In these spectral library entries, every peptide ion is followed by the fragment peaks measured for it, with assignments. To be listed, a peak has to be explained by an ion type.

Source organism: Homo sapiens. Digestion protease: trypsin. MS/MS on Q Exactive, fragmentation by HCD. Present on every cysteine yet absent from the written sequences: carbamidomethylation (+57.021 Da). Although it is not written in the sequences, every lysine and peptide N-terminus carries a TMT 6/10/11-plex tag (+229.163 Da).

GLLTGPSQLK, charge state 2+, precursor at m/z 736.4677
230.170 : 100 "intact tag"
287.192 : 22 "b_1"
372.281 : 26 "a_2"
376.276 : 46 "y_1"
400.276 : 41 "b_2"
485.366 : 11 "a_3"
489.360 : 18 "y_2"
513.360 : 34 "b_3"
614.408 : 22 "b_4"
617.420 : 6 "y_3"
671.430 : 14 "b_5"
727.463 : 6 "precursor-H2O++"
801.503 : 19 "y_5"
855.514 : 6 "b_7"
858.525 : 26 "y_6"
959.574 : 23 "y_7"
983.574 : 13 "b_8"
1072.660 : 10 "y_8"
1096.658 : 6 "b_9"
Conf.: confident, 99%

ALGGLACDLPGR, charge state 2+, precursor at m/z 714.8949
155.082 : 5 "internal PG"
158.093 : 5 "y_1-NH3"
175.119 : 22 "y_1"
230.170 : 56 "intact tag"
273.212 : 20 "a_1"
276.064 : 5 "internal CD"
301.207 : 41 "b_1"
312.167 : 34 "y_3-NH3"
329.193 : 31 "y_3"
347.102 : 4 "internal ACD"
386.296 : 7 "a_2"
414.291 : 17 "b_2"
424.267 : 4 "y_4-H2O"
425.249 : 5 "y_4-NH3"
442.277 : 100 "y_4"
471.313 : 9 "b_3"
528.334 : 21 "b_4"
613.423 : 8 "a_5"
641.418 : 22 "b_5"
712.457 : 17 "b_6"
788.372 : 3 "y_7"
958.476 : 4 "y_9"
987.513 : 59 "b_8"
1015.500 : 17 "y_10"
1072.603 : 3 "a_9"
1100.594 : 6 "b_9"
1128.584 : 15 "y_11"
Conf.: confident, 99%

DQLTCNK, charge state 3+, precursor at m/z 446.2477
133.043 : 10 "immonium C(cam)"
230.170 : 47 "intact tag"
317.165 : 3 "y_3-NH3++"
325.678 : 3 "y_3++"
345.197 : 39 "b_1"
376.276 : 29 "y_1"
473.256 : 100 "b_2"
473.291 : 10 "y_2-NH3"
490.318 : 43 "y_2"
558.345 : 19 "a_3"
586.339 : 34 "b_3"
633.322 : 6 "y_3-NH3"
650.349 : 29 "y_3"
669.378 : 12 "b_4-H2O"
687.385 : 5 "b_4"
751.399 : 5 "y_4"
Conf.: confident, 99%